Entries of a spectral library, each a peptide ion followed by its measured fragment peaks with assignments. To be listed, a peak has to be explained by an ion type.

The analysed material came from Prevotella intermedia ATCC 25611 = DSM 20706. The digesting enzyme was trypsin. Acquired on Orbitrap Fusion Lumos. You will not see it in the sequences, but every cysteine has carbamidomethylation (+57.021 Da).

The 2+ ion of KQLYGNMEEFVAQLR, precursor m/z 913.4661
1293.623;100 [y11]
1456.688;99 [y12]
1570.773;96 [y13+i]
1569.770;83 [y13]
991.521;47 [y8]
1122.561;38 [y9]
240.135;36 [b2-NH3]
1236.604;31 [y10]
733.437;30 [y6]
175.119;30 [y1]
862.479;29 [y7]
487.299;28 [y4]
239.151;27 [b2-H2O]
257.161;25 [b2]
370.245;24 [b3]
352.235;19 [b3-H2O]
214.155;18 [internal QL-CO]
247.144;18 [internal FV]
1698.831;17 [y14+i]
586.367;17 [y5]
242.150;15 [internal QL]
136.076;13 [Y immonium]
1697.831;12 [y14]
905.459;12 [precursor-NH3²⁺+i]
533.308;10 [b4]
416.263;10 [y3]
353.219;10 [b3-NH3]
1680.807;9 [y14-NH3]
904.961;9 [precursor-NH3²⁺]
Probability: 99%